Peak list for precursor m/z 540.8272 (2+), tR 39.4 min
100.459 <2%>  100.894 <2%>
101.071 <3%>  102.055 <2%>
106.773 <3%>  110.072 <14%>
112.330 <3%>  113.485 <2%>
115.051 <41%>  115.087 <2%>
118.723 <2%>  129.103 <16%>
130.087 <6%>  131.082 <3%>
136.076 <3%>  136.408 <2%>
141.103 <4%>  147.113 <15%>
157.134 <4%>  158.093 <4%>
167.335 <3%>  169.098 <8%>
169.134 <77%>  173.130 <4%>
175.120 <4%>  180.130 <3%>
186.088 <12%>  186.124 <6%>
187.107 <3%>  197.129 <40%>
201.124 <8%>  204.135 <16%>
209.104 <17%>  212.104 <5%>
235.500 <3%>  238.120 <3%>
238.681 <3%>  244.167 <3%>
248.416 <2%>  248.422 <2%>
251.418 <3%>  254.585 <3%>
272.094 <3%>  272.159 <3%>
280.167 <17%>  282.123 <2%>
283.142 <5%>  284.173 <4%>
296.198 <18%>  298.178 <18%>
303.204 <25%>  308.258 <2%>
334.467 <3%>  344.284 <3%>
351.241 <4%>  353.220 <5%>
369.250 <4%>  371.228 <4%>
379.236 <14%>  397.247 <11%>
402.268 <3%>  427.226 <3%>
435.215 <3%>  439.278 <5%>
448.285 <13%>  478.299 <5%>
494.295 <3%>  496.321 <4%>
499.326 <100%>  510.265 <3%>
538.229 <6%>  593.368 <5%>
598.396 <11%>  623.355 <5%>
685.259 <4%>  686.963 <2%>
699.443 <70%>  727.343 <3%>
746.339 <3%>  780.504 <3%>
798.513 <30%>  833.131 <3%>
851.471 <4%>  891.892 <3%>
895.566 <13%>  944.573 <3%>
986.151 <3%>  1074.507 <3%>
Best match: (+43.01)-AAPVTVPVVGK (confidence 99%)
Modified residues: carbamylation on the N-terminus
Formula: C49H85N13O14
Precursor mass error: +5.5 ppm
Intensity explained: 74%
Bonds covered: 9 of 10
Source protein: Titin (TTN, Q8WZ42)
Protein positions: 11972-11982
Taxon: Homo sapiens
Observed mass: 1079.640 Da
Order not fixed by the main ion series: P7-V8
Ion assignments: b1 at 115.051, y1-H2O at 129.103, y1-NH3 at 130.087, int. AP-CO at 141.103, y1 at 147.113, a2 at 158.093, int. AP at 169.098, int. PV-CO at 169.134, int. VT-CO at 173.130, b2 at 186.088, y2-H2O at 186.124, y2-NH3 at 187.107, int. PV at 197.129, int. VT at 201.124, y2 at 204.135, int. PVT-H2O at 280.167, b3 at 283.142, int. VPV at 296.198, int. PVT at 298.178, y3 at 303.204, int. PVVG at 353.220, int. PVTV at 397.247, y9-H2O++ at 439.278, y9++ at 448.285, y5 at 499.326, int. PVTVPV at 593.368, y6 at 598.396, y7 at 699.443, y8-H2O at 780.504, y8 at 798.513, y9 at 895.566

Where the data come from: Derived from Homo sapiens. Sample details: clinical group: histologically normal; time: adult; material: heart; extract: basic reversed-phase peptide fractionation; method: basic reversed-phase fractionation, LTQ Orbitrap Velos; fraction: 12. Fragmented by HCD.